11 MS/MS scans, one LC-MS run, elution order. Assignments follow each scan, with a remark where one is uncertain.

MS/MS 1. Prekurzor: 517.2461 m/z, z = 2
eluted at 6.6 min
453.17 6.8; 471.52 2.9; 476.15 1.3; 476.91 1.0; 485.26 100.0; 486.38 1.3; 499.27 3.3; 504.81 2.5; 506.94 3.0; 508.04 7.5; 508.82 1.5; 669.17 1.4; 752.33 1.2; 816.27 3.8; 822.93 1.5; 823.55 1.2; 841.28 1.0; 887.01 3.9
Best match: M[+15.9949]RTTYM[+15.9949]AK, 0.90
Mods: oxidation on M1 and oxidation on M6
Elemental formula: C42H72N12O14S2
Theoretical neutral mass: 1032.4732 Da
From protein: Large ribosomal subunit protein uL13 (rplM, A0A2T5IHD5)
Protein positions: 1-8
Organism: Trichococcus patagoniensis
Measured neutral mass: 1032.478 Da
Fragment assignments:
parent-H2O++ 508.04
b6 816.27

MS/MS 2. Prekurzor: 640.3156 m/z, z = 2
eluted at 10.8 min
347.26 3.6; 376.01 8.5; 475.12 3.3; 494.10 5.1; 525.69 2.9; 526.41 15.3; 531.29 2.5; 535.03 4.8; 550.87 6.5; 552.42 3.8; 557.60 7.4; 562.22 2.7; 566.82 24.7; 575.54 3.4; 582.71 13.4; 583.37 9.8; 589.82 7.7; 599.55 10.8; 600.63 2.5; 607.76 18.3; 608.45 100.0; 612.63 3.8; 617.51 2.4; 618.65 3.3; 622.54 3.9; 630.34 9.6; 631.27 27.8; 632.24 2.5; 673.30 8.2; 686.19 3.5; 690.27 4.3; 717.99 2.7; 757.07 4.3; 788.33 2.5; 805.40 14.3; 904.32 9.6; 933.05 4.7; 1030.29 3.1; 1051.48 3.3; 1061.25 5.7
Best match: DLM[+15.9949]VDQSKKAE, 0.99
Mods: oxidation on M3
Elemental formula: C52H90N14O21S
Theoretical neutral mass: 1278.6126 Da
From protein: Large-conductance mechanosensitive channel (mscL, A0A2T5IFN9)
Protein positions: 121-131
Organism: Trichococcus patagoniensis
Measured neutral mass: 1278.617 Da
Fragment assignments:
y3 347.26
b3 376.01
y9++ 526.41
b10++ 566.82
y10++ 582.71
parent-H2O++ 631.27
y6-NH3 673.30
b6 717.99
y7 or b7 805.40
y8 904.32
y9 1051.48
b9 1061.25

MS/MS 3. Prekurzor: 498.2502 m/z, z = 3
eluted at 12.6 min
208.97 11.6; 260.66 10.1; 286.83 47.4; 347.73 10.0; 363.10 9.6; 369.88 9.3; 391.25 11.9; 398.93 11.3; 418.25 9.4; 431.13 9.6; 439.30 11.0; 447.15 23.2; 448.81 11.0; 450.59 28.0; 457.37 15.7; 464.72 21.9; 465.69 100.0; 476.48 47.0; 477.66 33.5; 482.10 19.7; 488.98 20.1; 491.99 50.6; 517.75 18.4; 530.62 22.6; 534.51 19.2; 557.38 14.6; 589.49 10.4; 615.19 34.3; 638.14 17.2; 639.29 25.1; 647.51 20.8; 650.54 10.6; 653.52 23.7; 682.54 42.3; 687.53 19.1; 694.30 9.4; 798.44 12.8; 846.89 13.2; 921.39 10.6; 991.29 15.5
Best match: none found
Measured neutral mass: 1491.729 Da

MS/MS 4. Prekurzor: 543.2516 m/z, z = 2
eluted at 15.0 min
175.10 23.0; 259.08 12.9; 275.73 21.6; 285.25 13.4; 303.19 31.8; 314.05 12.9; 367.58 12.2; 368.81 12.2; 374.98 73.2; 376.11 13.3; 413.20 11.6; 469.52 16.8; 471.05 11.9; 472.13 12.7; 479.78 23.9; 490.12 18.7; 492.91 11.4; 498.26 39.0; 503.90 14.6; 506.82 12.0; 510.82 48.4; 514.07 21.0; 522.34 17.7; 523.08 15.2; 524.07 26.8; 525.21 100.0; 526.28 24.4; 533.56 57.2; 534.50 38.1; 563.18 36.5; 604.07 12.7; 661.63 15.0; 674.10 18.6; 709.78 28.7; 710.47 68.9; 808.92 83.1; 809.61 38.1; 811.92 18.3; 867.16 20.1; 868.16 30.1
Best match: none found
Measured neutral mass: 1084.489 Da

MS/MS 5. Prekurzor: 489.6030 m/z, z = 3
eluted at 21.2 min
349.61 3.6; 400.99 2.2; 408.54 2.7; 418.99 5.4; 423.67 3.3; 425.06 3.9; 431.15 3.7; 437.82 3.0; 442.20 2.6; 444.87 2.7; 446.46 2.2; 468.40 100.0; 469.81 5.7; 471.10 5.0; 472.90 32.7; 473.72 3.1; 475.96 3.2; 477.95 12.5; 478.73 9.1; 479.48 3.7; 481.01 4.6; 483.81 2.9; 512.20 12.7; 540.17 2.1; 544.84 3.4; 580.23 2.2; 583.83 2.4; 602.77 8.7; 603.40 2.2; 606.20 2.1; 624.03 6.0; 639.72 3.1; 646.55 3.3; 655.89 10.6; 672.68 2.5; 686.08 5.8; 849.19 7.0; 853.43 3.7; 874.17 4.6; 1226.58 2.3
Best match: RLIEIGSYRGM[+15.9949]R, 0.60
Measured neutral mass: 1465.787 Da
Fragment assignments:
y8++ 477.95
b4 512.20
b9++ 544.84
y11++ 655.89

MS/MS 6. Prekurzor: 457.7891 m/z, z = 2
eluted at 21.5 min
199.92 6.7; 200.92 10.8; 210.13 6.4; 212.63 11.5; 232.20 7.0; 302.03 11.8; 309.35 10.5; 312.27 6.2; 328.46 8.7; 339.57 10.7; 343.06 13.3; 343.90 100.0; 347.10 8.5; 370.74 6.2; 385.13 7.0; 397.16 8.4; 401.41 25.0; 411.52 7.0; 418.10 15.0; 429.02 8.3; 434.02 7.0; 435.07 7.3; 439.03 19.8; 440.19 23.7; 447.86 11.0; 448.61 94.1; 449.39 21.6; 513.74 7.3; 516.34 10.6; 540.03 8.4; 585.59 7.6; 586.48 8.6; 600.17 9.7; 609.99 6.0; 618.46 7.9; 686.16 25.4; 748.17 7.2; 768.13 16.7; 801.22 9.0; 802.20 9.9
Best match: unidentified
Measured neutral mass: 913.564 Da

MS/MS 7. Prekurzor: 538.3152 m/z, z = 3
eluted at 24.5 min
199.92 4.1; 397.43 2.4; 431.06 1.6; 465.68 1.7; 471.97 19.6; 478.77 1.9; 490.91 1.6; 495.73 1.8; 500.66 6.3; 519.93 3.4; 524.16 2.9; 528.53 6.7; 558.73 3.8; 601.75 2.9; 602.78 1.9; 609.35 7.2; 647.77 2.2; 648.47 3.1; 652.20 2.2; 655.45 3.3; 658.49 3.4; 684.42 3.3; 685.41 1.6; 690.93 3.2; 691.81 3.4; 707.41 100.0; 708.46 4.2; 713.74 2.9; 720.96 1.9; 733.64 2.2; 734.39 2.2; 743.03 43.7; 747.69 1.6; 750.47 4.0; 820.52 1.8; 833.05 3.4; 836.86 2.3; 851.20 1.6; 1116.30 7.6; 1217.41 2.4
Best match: KAPVTPWGKPALGYK, 0.99
Mods: none
Elemental formula: C78H121N19O18
Theoretical neutral mass: 1611.9137 Da
From protein: Large ribosomal subunit protein uL2 (rplB, A0A2T5IPC1)
Protein positions: 244-258
Organism: Trichococcus patagoniensis
Measured neutral mass: 1611.924 Da
Fragment assignments:
b2 199.92
y13+++ 471.97
y11++ 609.35
b13++ 652.20
y13++ 707.41
y14++ 743.03
y11 1217.41

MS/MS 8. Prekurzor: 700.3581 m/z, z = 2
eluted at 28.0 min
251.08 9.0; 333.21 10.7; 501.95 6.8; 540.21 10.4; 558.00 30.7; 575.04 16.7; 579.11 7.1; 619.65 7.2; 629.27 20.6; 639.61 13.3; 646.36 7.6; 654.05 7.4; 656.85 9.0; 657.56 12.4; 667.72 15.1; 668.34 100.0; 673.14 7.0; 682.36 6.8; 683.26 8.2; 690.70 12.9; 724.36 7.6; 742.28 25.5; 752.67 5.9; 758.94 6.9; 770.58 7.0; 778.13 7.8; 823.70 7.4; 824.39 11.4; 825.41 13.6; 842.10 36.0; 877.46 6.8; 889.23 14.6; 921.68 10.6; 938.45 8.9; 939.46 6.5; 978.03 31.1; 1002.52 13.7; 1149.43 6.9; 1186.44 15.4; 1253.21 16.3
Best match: no confident match
Measured neutral mass: 1398.702 Da

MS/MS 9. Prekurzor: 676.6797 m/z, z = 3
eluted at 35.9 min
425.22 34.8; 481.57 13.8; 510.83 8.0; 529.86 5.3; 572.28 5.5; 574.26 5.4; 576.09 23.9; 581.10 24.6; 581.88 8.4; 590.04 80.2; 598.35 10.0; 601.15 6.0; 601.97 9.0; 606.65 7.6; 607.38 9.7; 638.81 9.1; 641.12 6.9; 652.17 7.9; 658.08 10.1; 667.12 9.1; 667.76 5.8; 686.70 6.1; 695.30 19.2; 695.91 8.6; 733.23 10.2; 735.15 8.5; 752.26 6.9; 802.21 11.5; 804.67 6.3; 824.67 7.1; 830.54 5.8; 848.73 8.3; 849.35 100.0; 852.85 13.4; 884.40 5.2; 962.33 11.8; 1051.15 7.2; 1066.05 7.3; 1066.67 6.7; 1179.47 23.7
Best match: KNGFIFSSGQLPIDM[+15.9949]ETK, 0.90
Mods: oxidation on M15
Elemental formula: C90H142N22O29S
Theoretical neutral mass: 2027.0034 Da
From protein: 2-iminobutanoate/2-iminopropanoate deaminase (C8U37_10514, A0A2T5IMY2)
Protein positions: 23-40
Organism: Trichococcus patagoniensis
Measured neutral mass: 2027.017 Da
Fragment assignments:
y7++ 425.22
y8++ 481.57
y10++ 574.26
b11-H2O++ 581.10
b11++ 590.04
b12++ 638.81
y12-H2O++ 652.17
b13++ 695.30
y13++ or y6-NH3 735.15
y6 752.26
y7 849.35
y16-H2O++ 884.40
y8 962.33
b11 1179.47

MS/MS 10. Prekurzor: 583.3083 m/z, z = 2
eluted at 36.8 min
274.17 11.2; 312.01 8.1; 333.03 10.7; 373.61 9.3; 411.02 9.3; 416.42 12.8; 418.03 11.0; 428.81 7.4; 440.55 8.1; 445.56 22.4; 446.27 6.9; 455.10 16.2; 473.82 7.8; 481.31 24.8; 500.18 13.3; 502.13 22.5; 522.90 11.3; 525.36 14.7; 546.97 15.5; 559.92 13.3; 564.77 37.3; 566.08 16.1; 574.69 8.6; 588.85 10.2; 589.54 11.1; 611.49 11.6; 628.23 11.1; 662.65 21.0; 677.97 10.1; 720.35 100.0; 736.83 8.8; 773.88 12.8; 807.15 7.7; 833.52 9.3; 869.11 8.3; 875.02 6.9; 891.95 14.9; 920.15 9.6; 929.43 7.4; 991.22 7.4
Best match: FANIMSEVVR, 0.99
Mods: none
Elemental formula: C51H84N14O15S
Theoretical neutral mass: 1164.5961 Da
From protein: Phosphoribosylformylglycinamidine synthase subunit PurQ (purQ, A0A2T5IIG9)
Protein positions: 65-74
Organism: Trichococcus patagoniensis
Measured neutral mass: 1164.602 Da
Fragment assignments:
y2 274.17
b3 333.03
a4 418.03
b4 446.27
y4 502.13
y6 720.35
y7 833.52
y8-H2O 929.43
b9 991.22

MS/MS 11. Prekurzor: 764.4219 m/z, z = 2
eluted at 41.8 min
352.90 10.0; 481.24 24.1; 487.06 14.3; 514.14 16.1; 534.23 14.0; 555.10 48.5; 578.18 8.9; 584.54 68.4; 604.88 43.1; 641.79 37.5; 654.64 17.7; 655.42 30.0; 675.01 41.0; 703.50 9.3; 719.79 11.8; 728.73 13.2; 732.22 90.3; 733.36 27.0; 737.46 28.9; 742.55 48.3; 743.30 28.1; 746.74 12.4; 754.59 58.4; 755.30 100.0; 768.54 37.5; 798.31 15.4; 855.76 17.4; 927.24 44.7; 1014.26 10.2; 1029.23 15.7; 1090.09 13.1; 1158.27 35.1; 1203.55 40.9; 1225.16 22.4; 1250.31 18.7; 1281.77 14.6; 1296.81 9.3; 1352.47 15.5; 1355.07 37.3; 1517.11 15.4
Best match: QQLENFLAPALAGR, 0.99
Mods: none
Elemental formula: C68H110N20O20
Theoretical neutral mass: 1526.8205 Da
From protein: Uncharacterized protein (C8U37_108137, A0A2T5IL83)
Protein positions: 8-21
Organism: Trichococcus patagoniensis
Measured neutral mass: 1526.829 Da
Fragment assignments:
b4-H2O 481.24
y5 487.06
y6 584.54
y7 655.42
b6-H2O 742.55
parent-H2O++ 755.30
y8 768.54
b12 1296.81

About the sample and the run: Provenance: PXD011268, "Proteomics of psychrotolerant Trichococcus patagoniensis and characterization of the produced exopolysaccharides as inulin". Organism: Trichococcus patagoniensis. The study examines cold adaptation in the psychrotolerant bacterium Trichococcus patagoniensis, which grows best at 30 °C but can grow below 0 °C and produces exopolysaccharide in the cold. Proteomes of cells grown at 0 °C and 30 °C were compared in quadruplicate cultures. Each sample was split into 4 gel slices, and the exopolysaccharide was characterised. Cleavage enzyme: trypsin. Fragmentation was carried out by CID, with LTQ Orbitrap as the instrument. Low-resolution MS/MS; allow 0.5 m/z on fragment masses.